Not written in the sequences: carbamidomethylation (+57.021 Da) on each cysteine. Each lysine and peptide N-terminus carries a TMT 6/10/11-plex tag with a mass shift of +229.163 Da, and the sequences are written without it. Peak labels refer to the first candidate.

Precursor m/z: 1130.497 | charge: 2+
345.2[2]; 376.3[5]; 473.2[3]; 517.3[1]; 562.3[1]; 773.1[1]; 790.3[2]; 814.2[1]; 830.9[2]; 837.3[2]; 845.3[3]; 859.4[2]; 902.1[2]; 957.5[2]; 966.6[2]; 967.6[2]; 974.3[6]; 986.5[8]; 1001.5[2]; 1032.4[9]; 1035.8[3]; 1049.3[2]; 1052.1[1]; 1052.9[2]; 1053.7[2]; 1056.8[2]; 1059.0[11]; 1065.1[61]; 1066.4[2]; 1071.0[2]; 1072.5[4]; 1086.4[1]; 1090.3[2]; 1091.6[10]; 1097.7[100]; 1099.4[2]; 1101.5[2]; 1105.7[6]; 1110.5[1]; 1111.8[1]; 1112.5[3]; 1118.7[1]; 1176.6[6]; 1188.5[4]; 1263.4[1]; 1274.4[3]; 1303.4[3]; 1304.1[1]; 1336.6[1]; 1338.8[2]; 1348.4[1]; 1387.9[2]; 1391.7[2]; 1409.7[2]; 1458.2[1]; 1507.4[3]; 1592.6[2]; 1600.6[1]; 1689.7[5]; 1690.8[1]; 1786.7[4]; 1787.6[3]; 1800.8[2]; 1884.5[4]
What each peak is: 376.3 is y1+, 1072.5 is y7+, 1274.4 is y9+, 345.2 is b1+, 986.5 is b7+, 1188.5 is b9+, 1303.4 is b10+, 1884.5 is b15+, 859.4 is y6-H3PO4+, 974.3 is y7-H3PO4+, 1176.6 is y9-H3PO4+, 1592.6 is y13-H3PO4+, 1689.7 is y14-H3PO4+, 845.3 is y14-H3PO4++, 1600.6 is b13-H3PO4+, 1786.7 is b15-H3PO4+, 1787.6 is b15-H3PO4+ 13C
Sequences that fit:
1. DQPPFGDSDDS[Phospho]VEADK	90%
Monoisotopic mass: 2258.9986 Da
Intensity explained: 19%
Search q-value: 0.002
Species: Homo sapiens

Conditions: Sample species: Homo sapiens. Conditions of this sample: strain: HEK293T; material: cells; extract: phosphopeptide enrichment (Fe-NTA); fraction: 2. Peptides were produced with trypsin as the protease. Spectra were acquired by CID fragmentation; the instrument was Orbitrap Fusion Lumos. Fragment masses are of low resolution, good to about 0.5 m/z.